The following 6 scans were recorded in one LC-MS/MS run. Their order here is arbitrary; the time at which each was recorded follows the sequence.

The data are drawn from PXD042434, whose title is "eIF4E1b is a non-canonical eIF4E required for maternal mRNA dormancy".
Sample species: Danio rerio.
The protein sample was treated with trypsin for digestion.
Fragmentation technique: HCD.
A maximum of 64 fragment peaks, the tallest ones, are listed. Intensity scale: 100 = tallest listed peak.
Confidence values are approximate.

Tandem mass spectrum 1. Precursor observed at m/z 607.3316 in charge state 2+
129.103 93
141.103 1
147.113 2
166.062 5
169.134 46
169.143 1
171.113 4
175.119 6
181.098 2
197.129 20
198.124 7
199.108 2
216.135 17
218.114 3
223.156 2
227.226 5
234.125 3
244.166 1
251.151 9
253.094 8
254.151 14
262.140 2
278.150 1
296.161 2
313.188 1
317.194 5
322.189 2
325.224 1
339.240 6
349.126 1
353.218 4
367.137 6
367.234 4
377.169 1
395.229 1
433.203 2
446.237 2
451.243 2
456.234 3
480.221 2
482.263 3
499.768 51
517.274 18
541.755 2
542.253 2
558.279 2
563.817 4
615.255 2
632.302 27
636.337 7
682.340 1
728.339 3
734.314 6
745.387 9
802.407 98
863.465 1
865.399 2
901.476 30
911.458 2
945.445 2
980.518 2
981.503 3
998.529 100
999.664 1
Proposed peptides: {"SKPVGIDAEAAR": "99%"}
Peak identities:
175.119,y1 +R
317.194,y3 +AA
446.237,y4 +E
517.274,y5 +A
632.302,y6 +D
745.387,y7 +I
802.407,y8 +G
901.476,y9 +V
451.243,y9²⁺
998.529,y10 +P
499.768,y10²⁺
563.817,y11²⁺ +K
216.135,b2 +SK
313.188,b3 +P
980.518,y10-H2O
981.503,y10-NH3
198.124,b2-H2O
199.108,b2-NH3
296.161,b3-NH3
395.229,b4-NH3
169.134,int. PV-CO
171.113,int. GI
197.129,int. PV
254.151,int. PVG
325.224,int. KPV
367.234,int. PVGI
482.263,int. PVGID
Eluted at 23.3 min

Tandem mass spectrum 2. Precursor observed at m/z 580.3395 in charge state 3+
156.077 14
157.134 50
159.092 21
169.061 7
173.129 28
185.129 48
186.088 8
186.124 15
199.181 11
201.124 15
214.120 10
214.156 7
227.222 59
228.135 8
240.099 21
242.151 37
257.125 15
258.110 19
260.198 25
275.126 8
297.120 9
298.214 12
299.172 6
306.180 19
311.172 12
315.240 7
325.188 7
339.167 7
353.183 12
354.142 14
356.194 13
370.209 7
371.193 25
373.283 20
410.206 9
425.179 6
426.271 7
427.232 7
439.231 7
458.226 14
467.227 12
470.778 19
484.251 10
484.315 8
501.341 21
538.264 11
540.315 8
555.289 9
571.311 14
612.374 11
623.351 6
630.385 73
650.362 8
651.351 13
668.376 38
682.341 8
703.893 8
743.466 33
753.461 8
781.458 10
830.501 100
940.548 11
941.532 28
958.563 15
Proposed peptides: {"ALIQQGGLQSIEQLIK": "99%"}
Peak identities:
260.198,y2 +IK
373.283,y3 +L
501.341,y4 +Q
630.385,y5 +E
743.466,y6 +I
830.501,y7 +S
958.563,y8 +Q
185.129,b2 +AL
298.214,b3 +I
426.271,b4 +Q
668.376,b7 +QGG
781.458,b8 +L
484.315,y4-NH3
612.374,y5-H2O
940.548,y8-H2O
941.532,y8-NH3
470.778,y8-H2O²⁺
650.362,b7-H2O
651.351,b7-NH3
157.134,a2
753.461,a8
173.129,int. SI-CO
186.088,int. QG
201.124,int. SI
214.156,int. IQ-CO
228.135,int. GGL
240.099,int. EQ-H2O
242.151,int. IQ
257.125,int. QQ
258.110,int. EQ
299.172,int. GLQ
353.183,int. IEQ-H2O
356.194,int. QGGL
370.209,int. IQQ
371.193,int. IEQ
427.232,int. IQQG
458.226,int. QSIE
Eluted at 105.3 min

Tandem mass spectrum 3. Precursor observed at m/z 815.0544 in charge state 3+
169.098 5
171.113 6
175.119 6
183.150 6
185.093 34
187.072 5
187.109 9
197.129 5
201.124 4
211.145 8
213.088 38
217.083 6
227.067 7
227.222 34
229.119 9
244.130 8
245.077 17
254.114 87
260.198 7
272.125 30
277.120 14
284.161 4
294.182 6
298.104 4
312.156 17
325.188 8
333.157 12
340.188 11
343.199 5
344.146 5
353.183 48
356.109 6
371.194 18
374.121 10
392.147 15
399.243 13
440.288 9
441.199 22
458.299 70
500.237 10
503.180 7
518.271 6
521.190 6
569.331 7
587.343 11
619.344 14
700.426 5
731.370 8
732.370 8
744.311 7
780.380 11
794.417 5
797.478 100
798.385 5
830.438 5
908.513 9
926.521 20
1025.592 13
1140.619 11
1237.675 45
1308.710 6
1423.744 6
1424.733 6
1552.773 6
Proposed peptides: {"(ac)-AASVEDEFEDAPDVEPLEPTLK": "99%"}
Peak identities:
260.198,y2 +LK
458.299,y4 +PT
587.343,y5 +E
700.426,y6 +L
797.478,y7 +P
399.243,y7²⁺
926.521,y8 +E
1025.592,y9 +V
1140.619,y10 +D
1237.675,y11 +P
619.344,y11²⁺
1308.710,y12 +A
1423.744,y13 +D
1552.773,y14 +E
185.093,b2 +(ac)-AA
272.125,b3 +S
371.194,b4 +V
500.237,b5 +E
744.311,b7 +DE
440.288,y4-H2O
569.331,y5-H2O
908.513,y8-H2O
254.114,b3-H2O
353.183,b4-H2O
244.130,a3
343.199,a4
169.098,int. AP
183.150,int. PL-CO
187.072,int. DA
187.109,int. SV
201.124,int. VE-CO
211.145,int. PL
213.088,int. PD
217.083,int. ED-CO
227.067,int. ED-H2O
229.119,int. VE
245.077,int. ED
277.120,int. EF
312.156,int. PDV
340.188,int. EPL
344.146,int. VED
356.109,int. EDE-H2O
374.121,int. EDE
392.147,int. DEF
441.199,int. PDVE
521.190,int. EDEF
Eluted at 120.2 min

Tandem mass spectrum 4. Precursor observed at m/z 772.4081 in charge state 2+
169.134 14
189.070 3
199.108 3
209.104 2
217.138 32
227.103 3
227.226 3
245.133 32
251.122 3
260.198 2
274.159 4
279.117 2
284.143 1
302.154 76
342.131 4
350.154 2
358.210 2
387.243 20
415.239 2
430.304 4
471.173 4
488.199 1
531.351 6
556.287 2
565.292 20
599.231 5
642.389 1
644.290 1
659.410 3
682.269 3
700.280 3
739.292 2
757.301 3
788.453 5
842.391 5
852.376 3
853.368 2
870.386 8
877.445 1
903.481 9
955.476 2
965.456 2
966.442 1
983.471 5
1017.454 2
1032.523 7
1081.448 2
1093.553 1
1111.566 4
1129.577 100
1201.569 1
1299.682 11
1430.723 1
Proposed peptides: {"IMGIPEDEQTGLLK": "99%"}
Peak identities:
260.198,y2 +LK
430.304,y4 +GL
531.351,y5 +T
659.410,y6 +Q
788.453,y7 +E
903.481,y8 +D
1032.523,y9 +E
1129.577,y10 +P
565.292,y10²⁺
1299.682,y12 +GI
1430.723,y13 +M
245.133,b2 +IM
302.154,b3 +G
415.239,b4 +I
642.389,y6-NH3
1111.566,y10-H2O
556.287,y10-H2O²⁺
284.143,b3-H2O
217.138,a2
274.159,a3
387.243,a4
189.070,int. MG
199.108,int. PE-CO
227.103,int. PE
342.131,int. PED
471.173,int. PEDE
599.231,int. PEDEQ
700.280,int. PEDEQT
Eluted at 82.6 min

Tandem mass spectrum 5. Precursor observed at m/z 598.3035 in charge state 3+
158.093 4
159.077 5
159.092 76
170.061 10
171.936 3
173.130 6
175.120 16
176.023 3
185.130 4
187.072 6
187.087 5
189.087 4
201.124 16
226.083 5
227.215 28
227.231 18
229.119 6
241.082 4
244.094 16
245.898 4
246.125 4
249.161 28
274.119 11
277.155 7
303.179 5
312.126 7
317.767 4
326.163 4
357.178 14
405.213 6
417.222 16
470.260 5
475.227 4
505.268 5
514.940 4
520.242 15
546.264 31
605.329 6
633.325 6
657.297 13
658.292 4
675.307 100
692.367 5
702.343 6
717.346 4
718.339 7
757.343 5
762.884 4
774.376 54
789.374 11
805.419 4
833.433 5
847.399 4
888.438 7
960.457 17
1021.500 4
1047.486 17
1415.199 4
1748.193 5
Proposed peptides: {"YIQDLLSWVEENQR": "99%"}
Peak identities:
175.120,y1 +R
303.179,y2 +Q
417.222,y3 +N
546.264,y4 +E
675.307,y5 +E
774.376,y6 +V
960.457,y7 +W
1047.486,y8 +S
277.155,b2 +YI
405.213,b3 +Q
520.242,b4 +D
633.325,b5 +L
158.093,y1-NH3
657.297,y5-H2O
757.343,y6-NH3
249.161,a2
605.329,a5
173.130,int. LS-CO
201.124,int. LS
229.119,int. DL
244.094,int. QD
246.125,int. SW-CO
274.119,int. SW
357.178,int. IQD
470.260,int. IQDL
159.092,imm(W)
Eluted at 120.3 min

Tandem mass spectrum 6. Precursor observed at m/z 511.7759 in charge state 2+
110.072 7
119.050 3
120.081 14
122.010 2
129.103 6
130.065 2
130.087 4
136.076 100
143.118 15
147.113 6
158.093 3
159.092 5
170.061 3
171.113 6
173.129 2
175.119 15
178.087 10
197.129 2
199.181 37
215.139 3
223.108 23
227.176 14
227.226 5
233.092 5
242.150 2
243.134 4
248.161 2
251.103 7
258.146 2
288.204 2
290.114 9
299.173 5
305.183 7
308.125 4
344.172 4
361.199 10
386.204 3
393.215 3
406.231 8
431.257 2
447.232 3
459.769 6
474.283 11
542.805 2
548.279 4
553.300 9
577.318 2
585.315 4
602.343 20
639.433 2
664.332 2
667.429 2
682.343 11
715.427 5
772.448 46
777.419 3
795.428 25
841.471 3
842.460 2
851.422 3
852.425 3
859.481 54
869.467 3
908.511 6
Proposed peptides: {"YSGLQIWR": "99%"}
Peak identities:
175.119,y1 +R
361.199,y2 +W
474.283,y3 +I
602.343,y4 +Q
715.427,y5 +L
772.448,y6 +G
859.481,y7 +S
251.103,b2 +YS
308.125,b3 +G
158.093,y1-NH3
344.172,y2-NH3
585.315,y4-NH3
841.471,y7-H2O
842.460,y7-NH3
233.092,b2-H2O
290.114,b3-H2O
223.108,a2
143.118,int. GL-CO
171.113,int. GL
242.150,int. LQ
258.146,int. SGL
299.173,int. GLQ
386.204,int. SGLQ
136.076,imm(Y)
159.092,imm(W)
Probably co-isolated: LLLEFTGTK/2 at m/z 511.30, with y1 147.113, b2 227.176, y2 248.161, y3 305.183, y4 406.231, y5 553.300, y6 682.343, y7 795.428, y8 908.511
Eluted at 74.3 min